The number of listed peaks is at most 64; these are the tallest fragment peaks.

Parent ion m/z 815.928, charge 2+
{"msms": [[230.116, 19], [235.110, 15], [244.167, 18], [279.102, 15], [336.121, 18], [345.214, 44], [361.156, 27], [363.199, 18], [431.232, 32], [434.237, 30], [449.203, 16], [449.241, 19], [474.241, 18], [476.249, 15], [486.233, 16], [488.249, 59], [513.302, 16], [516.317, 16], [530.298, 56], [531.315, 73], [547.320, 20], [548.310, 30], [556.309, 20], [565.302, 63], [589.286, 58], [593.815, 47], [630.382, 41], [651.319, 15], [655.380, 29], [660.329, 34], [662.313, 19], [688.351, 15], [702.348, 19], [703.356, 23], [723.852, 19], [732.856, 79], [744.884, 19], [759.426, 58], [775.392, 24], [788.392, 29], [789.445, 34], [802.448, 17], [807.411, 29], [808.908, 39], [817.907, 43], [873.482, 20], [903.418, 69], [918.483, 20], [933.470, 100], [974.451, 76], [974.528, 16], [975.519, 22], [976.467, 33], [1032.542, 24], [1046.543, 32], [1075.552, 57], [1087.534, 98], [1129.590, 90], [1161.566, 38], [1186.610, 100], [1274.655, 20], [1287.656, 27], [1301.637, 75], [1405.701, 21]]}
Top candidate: AALGDKVNSLGETAER (0.90)
Theoretical neutral mass: 1629.8322 Da
Explained intensity: 22%
Cleavages seen: 7 of 15
Protein: Spectrin alpha chain, non-erythrocytic 1 (SPTAN1, Q13813)
Species: Homo sapiens
Specificity: one end was not made by the enzyme
Explained peaks:
y4	476.249
b6	556.309
y11-17^2+	593.815
y12-17^2+	651.319
b7	655.380
y6	662.313
y13^2+	688.351
y14^2+	744.884
y7	775.392
prec-17^2+	807.411
y9	976.467
y10	1075.552
y11-17	1186.610
y12-17	1301.637

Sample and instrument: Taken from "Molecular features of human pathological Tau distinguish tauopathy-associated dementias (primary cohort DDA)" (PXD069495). The sample is from Homo sapiens. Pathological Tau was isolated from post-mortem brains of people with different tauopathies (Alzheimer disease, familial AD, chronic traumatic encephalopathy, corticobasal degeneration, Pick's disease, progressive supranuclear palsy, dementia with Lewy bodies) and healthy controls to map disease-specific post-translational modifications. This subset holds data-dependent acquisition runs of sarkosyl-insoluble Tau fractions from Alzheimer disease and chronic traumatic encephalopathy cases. Enzyme used for proteolysis: trypsin. These spectra were measured on timsTOF Pro.